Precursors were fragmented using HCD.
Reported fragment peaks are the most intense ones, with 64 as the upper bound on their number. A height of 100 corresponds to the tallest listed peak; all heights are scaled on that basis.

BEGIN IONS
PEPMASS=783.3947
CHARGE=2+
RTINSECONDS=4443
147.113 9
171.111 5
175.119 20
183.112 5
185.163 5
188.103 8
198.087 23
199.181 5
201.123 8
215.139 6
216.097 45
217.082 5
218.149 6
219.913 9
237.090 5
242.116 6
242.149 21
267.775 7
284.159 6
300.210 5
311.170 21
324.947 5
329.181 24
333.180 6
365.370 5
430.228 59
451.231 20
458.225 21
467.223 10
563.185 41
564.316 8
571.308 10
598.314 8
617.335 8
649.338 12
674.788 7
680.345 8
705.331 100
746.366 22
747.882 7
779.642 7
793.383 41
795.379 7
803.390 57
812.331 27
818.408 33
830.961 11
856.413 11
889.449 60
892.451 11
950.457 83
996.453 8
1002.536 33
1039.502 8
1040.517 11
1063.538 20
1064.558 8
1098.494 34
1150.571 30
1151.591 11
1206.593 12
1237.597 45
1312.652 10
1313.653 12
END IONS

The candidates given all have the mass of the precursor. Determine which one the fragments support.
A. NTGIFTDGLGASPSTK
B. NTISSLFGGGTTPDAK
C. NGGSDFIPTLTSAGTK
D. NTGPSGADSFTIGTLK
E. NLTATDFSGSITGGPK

B

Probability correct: 99%
Peak annotations:
950.457	y10
430.228	y4
803.390	y9
216.097	b2
1237.597	y13
1150.571	y12
329.181	b3
198.087	b2-H2O
746.366	y8
311.170	b3-H2O
1063.538	y11
467.223	y10-NH3++
147.113	y1
201.123	y2-NH3
188.103	a2
598.314	b6-H2O
333.180	y3
218.149	y2
215.139	internal TI